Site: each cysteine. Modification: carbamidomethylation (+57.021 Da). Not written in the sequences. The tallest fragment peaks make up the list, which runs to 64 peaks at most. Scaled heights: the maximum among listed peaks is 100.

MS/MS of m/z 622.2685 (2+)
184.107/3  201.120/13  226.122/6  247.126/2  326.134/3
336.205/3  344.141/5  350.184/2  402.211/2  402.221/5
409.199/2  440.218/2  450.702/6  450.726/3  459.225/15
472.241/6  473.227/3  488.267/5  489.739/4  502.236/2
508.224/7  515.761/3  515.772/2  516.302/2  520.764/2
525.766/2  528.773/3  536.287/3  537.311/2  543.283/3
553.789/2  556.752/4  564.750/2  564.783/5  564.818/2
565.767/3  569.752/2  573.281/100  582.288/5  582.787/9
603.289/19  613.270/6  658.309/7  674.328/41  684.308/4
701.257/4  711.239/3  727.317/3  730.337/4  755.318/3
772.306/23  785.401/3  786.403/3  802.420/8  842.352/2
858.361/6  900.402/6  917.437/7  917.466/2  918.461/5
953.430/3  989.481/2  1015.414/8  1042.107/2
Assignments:
ion	m/z
y5	701.257
y6 +A	772.306
y7 +K	900.402
y7++	450.702
y8 +D	1015.414
y8++	508.224
y9++ +L	564.750
b3 +DLD	344.141
b4 +K	472.241
b5 +A	543.283
b6 +D	658.309
y3-NH3	402.221
y4-H3PO4	488.267
y5-H3PO4	603.289
y6-H3PO4	674.328
y7-H3PO4	802.420
y8-H3PO4	917.437
y8-H3PO4++	459.225
y9-H3PO4++	515.772
b3-H2O	326.134
b7-H3PO4	727.317
b8-H3PO4	858.361
a2	201.120
p-H3PO4++	573.281
p-H2O++	613.270
Candidates, best first:
  DLDKADS[+79.9663]MIR: almost certain
PTMs: phosphorylation on S7; Chemical formula: C47H83N14O21PS; Monoisotopic mass: 1242.5316 Da; Mass error: -7.3 ppm; Backbone bonds with an ion: 6 of 9; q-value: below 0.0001; Protein match: Plectin (PLEC, Q15149); Position in protein: 578-587; Species: Homo sapiens; Observed mass: 1242.522 Da

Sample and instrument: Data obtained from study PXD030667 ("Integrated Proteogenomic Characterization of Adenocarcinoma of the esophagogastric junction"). Sample organism: Homo sapiens. For digestion, trypsin was used. The experiment used autoflex as its mass spectrometer.